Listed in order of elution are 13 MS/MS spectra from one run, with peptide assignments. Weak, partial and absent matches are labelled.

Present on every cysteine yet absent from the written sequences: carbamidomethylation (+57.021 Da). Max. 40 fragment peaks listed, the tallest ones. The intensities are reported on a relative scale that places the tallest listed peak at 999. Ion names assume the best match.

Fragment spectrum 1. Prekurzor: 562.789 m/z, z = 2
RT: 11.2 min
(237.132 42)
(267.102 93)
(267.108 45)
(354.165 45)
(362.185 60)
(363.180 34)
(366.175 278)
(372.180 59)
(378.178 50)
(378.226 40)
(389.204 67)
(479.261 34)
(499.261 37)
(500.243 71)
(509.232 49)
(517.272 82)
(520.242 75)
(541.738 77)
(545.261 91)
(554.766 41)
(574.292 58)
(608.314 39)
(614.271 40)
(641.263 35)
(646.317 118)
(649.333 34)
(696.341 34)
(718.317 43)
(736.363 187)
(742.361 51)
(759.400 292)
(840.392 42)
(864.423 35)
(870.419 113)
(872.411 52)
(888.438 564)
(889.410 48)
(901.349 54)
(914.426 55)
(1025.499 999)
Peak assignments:
517.272  y(4)
646.317  y(5)
759.400  y(6)
888.438  y(7)
1025.499  y(8)
237.132  b(2)
366.175  b(3)
479.261  b(4)
608.314  b(5)
736.363  b(6)
864.423  b(7)
499.261  y(4)-H2O
500.243  y(4)-NH3
742.361  y(6)-NH3
870.419  y(7)-H2O
267.108  internal HE
509.232  internal HELE
Likeliest peptide: VHELEQQNK, 99%

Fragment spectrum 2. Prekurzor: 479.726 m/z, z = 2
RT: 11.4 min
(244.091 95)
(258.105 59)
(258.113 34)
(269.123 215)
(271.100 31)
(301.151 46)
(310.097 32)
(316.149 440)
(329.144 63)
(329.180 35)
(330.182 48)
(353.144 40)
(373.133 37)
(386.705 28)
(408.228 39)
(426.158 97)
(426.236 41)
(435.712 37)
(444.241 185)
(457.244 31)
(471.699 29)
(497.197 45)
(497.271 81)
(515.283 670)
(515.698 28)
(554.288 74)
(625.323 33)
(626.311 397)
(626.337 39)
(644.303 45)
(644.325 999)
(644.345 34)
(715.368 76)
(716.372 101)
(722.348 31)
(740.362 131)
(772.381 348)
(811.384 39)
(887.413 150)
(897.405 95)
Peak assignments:
316.149  y(3)
444.241  y(4)
515.283  y(5)
644.325  y(6)
715.368  y(7)
772.381  y(8)
887.413  y(9)
244.091  b(3)
740.362  b(8)
811.384  b(9)
426.236  y(4)-H2O
497.271  y(5)-H2O
626.311  y(6)-H2O
426.158  b(5)-H2O
497.197  b(6)-H2O
722.348  b(8)-H2O
329.144  internal GAEA
329.180  internal EAK
373.133  internal DGAE
Likeliest peptide: ADGAEAKPAE, 99%

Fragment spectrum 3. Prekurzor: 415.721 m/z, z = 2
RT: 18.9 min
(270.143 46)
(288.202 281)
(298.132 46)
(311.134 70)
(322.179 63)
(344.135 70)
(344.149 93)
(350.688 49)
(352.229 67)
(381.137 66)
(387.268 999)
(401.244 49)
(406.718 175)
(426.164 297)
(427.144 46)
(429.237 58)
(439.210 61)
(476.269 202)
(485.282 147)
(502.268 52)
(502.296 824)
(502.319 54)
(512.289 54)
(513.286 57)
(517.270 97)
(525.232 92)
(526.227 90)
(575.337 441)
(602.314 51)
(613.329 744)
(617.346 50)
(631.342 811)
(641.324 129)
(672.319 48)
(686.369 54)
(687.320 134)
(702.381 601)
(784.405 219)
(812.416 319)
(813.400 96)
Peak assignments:
288.202  y(2)
387.268  y(3)
502.296  y(4)
631.342  y(5)
702.381  y(6)
613.329  y(5)-H2O
311.134  b(3)-H2O
426.164  b(4)-H2O
427.144  b(4)-NH3
525.232  b(5)-H2O
406.718  precursor-H2O++
Likeliest peptide: QAEDVIR, 95%

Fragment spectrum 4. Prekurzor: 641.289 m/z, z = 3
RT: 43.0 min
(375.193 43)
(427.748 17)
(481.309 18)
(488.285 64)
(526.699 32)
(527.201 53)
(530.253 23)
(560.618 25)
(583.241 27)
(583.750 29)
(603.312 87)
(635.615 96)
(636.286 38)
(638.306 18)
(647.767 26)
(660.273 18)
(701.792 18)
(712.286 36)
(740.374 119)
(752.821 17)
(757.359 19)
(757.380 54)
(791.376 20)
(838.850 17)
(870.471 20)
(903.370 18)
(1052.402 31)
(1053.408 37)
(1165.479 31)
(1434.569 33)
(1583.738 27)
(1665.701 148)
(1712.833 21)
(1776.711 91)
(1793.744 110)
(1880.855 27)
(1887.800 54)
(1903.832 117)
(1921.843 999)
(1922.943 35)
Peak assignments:
757.380  y(6)
870.471  y(7)
1052.402  b(8)
1165.479  b(9)
740.374  y(6)-NH3
635.615  precursor-NH3+++
1921.843  precursor
1053.408  b(8) isotope
Likeliest peptide: CAYM[+15.9949]VM[+15.9949]TYLFVSYNK, 40%; else something else, 60%

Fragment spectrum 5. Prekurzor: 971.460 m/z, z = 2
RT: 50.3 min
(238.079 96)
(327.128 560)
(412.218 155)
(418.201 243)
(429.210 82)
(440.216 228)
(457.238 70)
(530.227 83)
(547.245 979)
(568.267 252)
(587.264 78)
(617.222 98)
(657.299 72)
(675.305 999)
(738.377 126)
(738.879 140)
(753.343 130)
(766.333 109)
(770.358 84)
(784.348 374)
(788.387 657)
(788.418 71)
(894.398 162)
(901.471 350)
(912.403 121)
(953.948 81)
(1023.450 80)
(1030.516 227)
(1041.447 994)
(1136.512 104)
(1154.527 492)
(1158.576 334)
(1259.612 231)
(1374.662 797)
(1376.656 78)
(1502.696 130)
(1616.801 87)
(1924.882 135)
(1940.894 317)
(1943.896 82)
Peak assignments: nothing assigned
Likeliest peptide: no confident match

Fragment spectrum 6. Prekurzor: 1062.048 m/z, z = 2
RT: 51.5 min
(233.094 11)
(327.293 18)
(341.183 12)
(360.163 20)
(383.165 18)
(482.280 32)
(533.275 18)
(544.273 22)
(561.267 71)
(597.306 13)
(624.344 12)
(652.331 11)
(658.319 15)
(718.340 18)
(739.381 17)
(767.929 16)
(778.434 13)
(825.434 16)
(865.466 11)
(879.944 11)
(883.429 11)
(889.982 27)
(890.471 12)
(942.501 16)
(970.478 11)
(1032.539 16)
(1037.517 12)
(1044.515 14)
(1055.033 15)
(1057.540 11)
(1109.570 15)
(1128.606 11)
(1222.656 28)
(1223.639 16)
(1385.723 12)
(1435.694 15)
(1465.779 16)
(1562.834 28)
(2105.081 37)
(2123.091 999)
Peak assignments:
482.280  y(4)
597.306  y(5)
739.381  y(7)
1109.570  y(10)
1222.656  y(11)
1465.779  y(14)
1562.834  y(15)
825.434  y(16)++
233.094  b(2)
561.267  b(5)
658.319  b(6)
883.429  b(9)-H2O
533.275  a(5)
2123.091  precursor
Likeliest peptide: TMIQSPSGVILQEAADVHAR, 90%

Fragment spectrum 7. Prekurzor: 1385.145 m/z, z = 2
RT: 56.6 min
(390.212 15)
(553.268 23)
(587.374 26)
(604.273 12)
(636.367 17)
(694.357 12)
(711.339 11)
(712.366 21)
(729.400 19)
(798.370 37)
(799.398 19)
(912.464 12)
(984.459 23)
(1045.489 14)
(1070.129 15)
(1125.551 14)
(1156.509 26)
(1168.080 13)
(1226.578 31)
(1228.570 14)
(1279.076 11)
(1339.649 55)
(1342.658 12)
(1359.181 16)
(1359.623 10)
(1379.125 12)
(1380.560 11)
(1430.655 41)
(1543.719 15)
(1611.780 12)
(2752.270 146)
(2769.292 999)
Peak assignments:
390.212  y(4)
553.268  y(5)
711.339  y(7)
798.370  y(8)
984.459  y(9)
1226.578  y(12)
1339.649  y(13)
1279.076  y(25)++
729.400  b(7)
1045.489  b(10)
1430.655  b(14)
1543.719  b(15)
712.366  b(7)-NH3
799.398  b(8)-NH3
912.464  b(9)-H2O
2769.292  precursor
Likeliest peptide: VLSAMINSNDDNGVLAGNWSGTYTGGR, 90%

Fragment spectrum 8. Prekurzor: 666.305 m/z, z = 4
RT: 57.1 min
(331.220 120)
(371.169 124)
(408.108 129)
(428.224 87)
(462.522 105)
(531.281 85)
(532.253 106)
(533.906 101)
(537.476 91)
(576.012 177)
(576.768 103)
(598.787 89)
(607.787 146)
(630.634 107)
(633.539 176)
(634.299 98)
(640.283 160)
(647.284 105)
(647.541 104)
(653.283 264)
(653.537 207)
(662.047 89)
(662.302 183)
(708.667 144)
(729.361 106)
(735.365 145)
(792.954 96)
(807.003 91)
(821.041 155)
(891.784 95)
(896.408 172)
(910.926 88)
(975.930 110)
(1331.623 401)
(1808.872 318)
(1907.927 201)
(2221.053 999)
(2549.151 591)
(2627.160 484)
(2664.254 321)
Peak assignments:
331.220  y(2)
532.253  y(12)+++
1808.872  y(14)
1907.927  y(15)
708.667  y(17)+++
2221.053  y(18)
598.787  y(9)-NH3++
896.408  y(14)-NH3++
662.047  precursor-NH3++++
662.302  precursor-NH3++++ isotope
Likeliest peptide: NPDDPDTVDVIMHMLDRDHDRR, 90%

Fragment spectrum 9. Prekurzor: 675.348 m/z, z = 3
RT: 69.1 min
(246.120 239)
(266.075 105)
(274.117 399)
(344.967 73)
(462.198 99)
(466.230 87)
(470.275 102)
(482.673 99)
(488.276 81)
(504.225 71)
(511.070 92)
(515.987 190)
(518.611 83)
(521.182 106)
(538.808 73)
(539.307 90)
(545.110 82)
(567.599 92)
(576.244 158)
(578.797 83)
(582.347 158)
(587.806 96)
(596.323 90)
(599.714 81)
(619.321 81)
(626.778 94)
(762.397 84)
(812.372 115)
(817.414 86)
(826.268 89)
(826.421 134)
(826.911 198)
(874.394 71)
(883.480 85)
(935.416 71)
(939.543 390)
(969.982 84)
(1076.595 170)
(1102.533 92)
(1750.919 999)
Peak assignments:
582.347  y(4)
939.543  y(7)
470.275  y(7)++
1076.595  y(8)
538.808  y(8)++
826.421  y(13)++
1750.919  y(14)
274.117  b(2)
817.414  y(13)-H2O++
246.120  a(2)
462.198  internal EFNA
539.307  y(8)++ isotope
Likeliest peptide: SWVEFNANHPFLFFIR, 90%

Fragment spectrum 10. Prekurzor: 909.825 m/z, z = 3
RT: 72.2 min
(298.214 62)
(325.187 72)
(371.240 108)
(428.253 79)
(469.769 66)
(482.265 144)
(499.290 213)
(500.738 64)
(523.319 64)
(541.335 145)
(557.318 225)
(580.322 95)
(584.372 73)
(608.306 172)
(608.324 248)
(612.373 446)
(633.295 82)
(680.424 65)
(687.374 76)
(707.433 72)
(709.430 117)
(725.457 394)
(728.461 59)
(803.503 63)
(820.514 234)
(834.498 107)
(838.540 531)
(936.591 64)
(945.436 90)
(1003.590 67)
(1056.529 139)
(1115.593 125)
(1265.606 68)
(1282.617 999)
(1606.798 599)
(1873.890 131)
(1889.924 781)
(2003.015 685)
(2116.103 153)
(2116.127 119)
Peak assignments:
371.240  y(3)
557.318  y(4)
1056.529  y(8)
1282.617  y(10)
1606.798  y(13)
1889.924  y(15)
2003.015  y(16)
2116.103  y(17)
499.290  b(5)
612.373  b(6)
725.457  b(7)
838.540  b(8)
633.295  y(10)-NH3++
482.265  b(5)-NH3
325.187  internal PNL
428.253  internal LSNI
608.324  internal PWPNL
Likeliest peptide: ALSNILLLPWPNLPENEQQWPVR, 90%

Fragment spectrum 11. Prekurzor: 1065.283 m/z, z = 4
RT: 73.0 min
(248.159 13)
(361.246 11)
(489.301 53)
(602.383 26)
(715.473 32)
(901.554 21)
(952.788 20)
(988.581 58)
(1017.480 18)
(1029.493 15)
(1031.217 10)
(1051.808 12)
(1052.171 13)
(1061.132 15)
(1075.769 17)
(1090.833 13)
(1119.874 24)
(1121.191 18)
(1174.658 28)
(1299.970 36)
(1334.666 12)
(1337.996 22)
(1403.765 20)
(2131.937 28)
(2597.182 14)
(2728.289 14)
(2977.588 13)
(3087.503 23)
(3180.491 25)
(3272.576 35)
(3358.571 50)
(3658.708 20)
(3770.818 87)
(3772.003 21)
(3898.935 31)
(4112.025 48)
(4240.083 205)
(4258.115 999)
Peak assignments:
248.159  y(2)
361.246  y(3)
489.301  y(4)
602.383  y(5)
715.473  y(6)
901.554  y(7)
988.581  y(8)
1174.658  y(9)
1403.765  y(11)
1090.833  b(28)+++
1119.874  b(29)+++
1299.970  b(33)+++
4112.025  b(35)
2597.182  b(23)-NH3
4258.115  precursor
Likeliest peptide: QESDQLVLNQHPASDKIEAYMDTLQTQWSWILQITK, 90%

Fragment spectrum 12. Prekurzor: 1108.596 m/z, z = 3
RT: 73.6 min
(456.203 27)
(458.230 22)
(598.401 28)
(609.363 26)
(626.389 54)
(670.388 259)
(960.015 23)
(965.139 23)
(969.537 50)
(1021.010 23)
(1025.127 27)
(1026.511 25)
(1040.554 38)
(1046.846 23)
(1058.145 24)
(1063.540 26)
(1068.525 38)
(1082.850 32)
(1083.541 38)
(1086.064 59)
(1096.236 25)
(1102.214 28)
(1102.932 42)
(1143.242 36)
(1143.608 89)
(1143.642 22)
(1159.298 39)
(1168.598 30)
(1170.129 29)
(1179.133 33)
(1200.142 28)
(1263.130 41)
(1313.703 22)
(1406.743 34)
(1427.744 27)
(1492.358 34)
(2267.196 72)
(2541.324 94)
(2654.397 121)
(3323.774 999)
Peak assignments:
670.388  y(6)
969.537  y(9)
626.389  b(6)
1086.064  b(19)++
2541.324  b(23)
2654.397  b(24)
609.363  b(6)-NH3
1021.010  b(18)-NH3++
2267.196  b(20)-NH3
1102.932  precursor-NH3+++
3323.774  precursor
Likeliest peptide: QLTGLLWNLSSTDELKEELIADALPVLADR, 60%; else something else, 40%

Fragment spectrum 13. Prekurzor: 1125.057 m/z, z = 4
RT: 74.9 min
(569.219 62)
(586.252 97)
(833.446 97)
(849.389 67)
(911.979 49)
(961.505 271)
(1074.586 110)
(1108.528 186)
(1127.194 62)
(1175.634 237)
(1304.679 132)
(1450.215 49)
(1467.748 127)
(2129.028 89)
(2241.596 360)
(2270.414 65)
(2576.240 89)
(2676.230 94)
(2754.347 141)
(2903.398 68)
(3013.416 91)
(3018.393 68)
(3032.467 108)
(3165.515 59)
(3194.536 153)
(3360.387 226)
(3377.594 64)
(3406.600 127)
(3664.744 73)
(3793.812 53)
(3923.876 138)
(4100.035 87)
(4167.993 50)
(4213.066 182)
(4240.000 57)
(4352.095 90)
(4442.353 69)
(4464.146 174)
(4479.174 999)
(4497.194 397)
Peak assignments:
833.446  y(7)
961.505  y(8)
1074.586  y(9)
1175.634  y(10)
1304.679  y(11)
1467.748  y(12)
2676.230  y(22)
2903.398  y(24)
3018.393  y(25)
4213.066  y(36)
586.252  b(6)
3664.744  b(32)
3793.812  b(33)
4352.095  y(38)-NH3
569.219  b(6)-NH3
2754.347  b(25)-NH3
3013.416  b(27)-NH3
3406.600  b(30)-NH3
4497.194  precursor
Likeliest peptide: QGVDADINGLRQVLDNLTM[+15.9949]EKSDLEMQYETLQEELMALK, 55%; else QGVDADINGLRQVLDNLTMEKSDLEM[+15.9949]QYETLQEELMALK, 30%
Positional isomers that this scan does not fully resolve.

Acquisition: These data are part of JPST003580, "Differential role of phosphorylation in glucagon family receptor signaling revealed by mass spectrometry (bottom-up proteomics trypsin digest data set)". Sample: Homo sapiens. The study asks which C-terminal tail residues of glucagon-family class B1 GPCRs (GCGR, GIPR, GLP-1R) become phosphorylated after agonist stimulation. In this bottom-up dataset, HEK293-derived cells transiently expressing FLAG-tagged GCGR or GIPR were stimulated for 10 min with 1 µM native peptide agonist or DMSO vehicle. In a further GCGR experiment, cells were treated with a biotinylated agonist or antagonist and the receptor was enriched on streptavidin. Receptors were immunoprecipitated or enriched and digested with trypsin for phosphopeptide quantification. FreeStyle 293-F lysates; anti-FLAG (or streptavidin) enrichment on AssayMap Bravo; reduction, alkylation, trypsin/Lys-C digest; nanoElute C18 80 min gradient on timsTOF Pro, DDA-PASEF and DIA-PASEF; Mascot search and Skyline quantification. Peptides were generated by digestion with trypsin.